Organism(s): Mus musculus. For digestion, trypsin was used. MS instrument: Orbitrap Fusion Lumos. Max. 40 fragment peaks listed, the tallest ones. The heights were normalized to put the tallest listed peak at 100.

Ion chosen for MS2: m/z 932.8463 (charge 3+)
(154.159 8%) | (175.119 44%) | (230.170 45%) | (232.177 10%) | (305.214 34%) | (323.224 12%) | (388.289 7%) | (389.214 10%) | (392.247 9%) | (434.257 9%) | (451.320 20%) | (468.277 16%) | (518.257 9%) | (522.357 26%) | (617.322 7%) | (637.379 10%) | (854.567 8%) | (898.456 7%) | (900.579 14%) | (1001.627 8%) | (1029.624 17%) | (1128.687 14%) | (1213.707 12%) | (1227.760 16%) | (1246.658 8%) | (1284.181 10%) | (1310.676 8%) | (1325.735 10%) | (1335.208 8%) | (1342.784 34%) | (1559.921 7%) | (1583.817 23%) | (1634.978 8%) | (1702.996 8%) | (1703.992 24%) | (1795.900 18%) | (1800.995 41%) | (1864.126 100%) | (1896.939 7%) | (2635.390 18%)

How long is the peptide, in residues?
Residues: 15.

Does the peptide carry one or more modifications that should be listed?
Yes. Mods: a TMTpro tag on the N-terminus, a TMTpro tag on K2 and a TMTpro tag on K9.

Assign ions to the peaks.
175.119	y1
305.214	cleaved tag
389.214	y3
468.277	b1
518.257	y4
617.322	y5
898.456	y12^2+
900.579	b2
1001.627	b3
1213.707	b5
1325.735	y8
1583.817	y10
1795.900	y12
1896.939	y13

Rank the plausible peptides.
(tmtpro)-YK(tmtpro)TPDEEFK(tmtpro)EVEVDR
Match probability: 0.99

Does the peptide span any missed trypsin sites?
2: after K2 and K9.

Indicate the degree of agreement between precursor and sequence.
A theoretical m/z of 932.8460 puts the error at +0.3 ppm.

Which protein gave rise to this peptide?
Collagen alpha-1(XII) chain (Col12a1, Q60847), residues 1600 to 1614.

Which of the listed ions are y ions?
y1, y3, y4, y5, y8, y10, y12 and y13.